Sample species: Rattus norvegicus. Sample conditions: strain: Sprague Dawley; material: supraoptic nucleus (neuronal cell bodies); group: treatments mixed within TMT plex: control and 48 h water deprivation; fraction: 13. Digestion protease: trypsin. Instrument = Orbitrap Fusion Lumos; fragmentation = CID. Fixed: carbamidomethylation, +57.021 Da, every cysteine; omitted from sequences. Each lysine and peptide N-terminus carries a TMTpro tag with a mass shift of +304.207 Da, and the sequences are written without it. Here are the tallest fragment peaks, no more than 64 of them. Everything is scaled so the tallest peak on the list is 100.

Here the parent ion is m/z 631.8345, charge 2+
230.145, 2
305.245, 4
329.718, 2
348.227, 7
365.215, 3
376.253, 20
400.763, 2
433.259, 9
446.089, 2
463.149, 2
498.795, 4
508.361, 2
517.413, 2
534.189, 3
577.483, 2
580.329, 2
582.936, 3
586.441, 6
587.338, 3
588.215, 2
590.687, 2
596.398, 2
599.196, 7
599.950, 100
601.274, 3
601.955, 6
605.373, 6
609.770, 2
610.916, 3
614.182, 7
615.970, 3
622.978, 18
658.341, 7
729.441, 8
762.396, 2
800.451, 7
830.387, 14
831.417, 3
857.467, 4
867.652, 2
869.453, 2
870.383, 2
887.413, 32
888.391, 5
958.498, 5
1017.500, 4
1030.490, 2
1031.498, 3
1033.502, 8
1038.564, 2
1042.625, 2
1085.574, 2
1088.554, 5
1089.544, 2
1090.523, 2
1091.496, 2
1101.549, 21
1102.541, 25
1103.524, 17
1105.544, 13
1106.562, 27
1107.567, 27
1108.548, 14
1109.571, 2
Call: AGPGAAAGCAR 99%
Modified residues: only the fixed ones
Calculated mass: 1261.6522 Da
Precursor error: +1.8 ppm
Matched intensity: 21%
Bonds covered: 8 of 10
Precursor neutral mass: 1261.654 Da
Fragment matches:
  887.413 y10
  376.253 b1
  830.387 y9
  433.259 b2
  729.441 b6
  800.451 b7
  1088.554 b10
  857.467 b8
  1017.500 b9
  587.338 b4
  1089.544 b10 isotope
  870.383 y10-NH3